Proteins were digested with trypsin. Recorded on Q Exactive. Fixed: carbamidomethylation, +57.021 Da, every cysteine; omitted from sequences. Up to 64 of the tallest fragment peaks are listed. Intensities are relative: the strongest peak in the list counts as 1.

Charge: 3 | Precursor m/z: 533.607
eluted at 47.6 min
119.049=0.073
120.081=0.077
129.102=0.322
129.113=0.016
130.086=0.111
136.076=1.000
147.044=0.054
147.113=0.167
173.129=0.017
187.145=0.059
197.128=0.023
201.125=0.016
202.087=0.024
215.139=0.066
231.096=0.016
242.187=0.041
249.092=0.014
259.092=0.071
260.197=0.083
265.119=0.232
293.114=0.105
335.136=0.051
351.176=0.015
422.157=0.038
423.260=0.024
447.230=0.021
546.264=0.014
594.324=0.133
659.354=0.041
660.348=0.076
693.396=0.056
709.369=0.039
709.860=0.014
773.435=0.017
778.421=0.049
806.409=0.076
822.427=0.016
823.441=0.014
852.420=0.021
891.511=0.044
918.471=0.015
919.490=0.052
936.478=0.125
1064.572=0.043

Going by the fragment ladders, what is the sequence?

Precursor m/z 533.607, charge 3+, neutral mass 1597.799 Da.

Starting from water plus a proton (19.018), the y series reads from the C-terminus:
y1 147.113: +128.095 = K
y2 260.197: +113.084 = L/I
y3 423.260: +163.063 = Y
y5 594.324: +171.064 = a gap (could be G + N, in either order)
y6 693.396: +99.072 = V
y7 822.427: +129.031 = E
y8 936.478: +114.051 = N
y9 1064.572: +128.094 = K
From the final y ion to the full peptide (MH+): 534.23 = a stretch of undetermined residues

Reading from the N-terminal end, the b series starts at a proton (1.007):
b2 293.114: +292.107 = a gap (could be E + Y, in either order)
b3 422.157: +129.043 = E

The complement of y 1064.572 lies 113.08 from b 422.157: L/I

The steps fix [292.107]ELKNEV[171.064]YLK, where a mass stands for residues that they leave open. I and L are not distinguished.

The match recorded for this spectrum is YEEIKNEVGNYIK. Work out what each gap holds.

YE accounts for the 292.107 gap (calc. 292.106).
GN accounts for the 171.064 gap (calc. 171.064).
The peptide's calculated mass is 1597.799 Da.

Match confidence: secure
Fragment matches: 129.102 is y1-H2O | 130.086 is y1-NH3 | 136.076 is immonium Y | 147.113 is y1 | 231.096 is int EE-CO | 242.187 is y2-H2O | 259.092 is int EE | 260.197 is y2 | 265.119 is a2 | 293.114 is b2 | 335.136 is int GNY | 422.157 is b3 | 423.260 is y3 | 594.324 is y5 | 693.396 is y6 | 709.369 is y12-H2O 2+ | 709.860 is y12-NH3 2+ | 822.427 is y7 | 918.471 is y8-H2O | 936.478 is y8 | 1064.572 is y9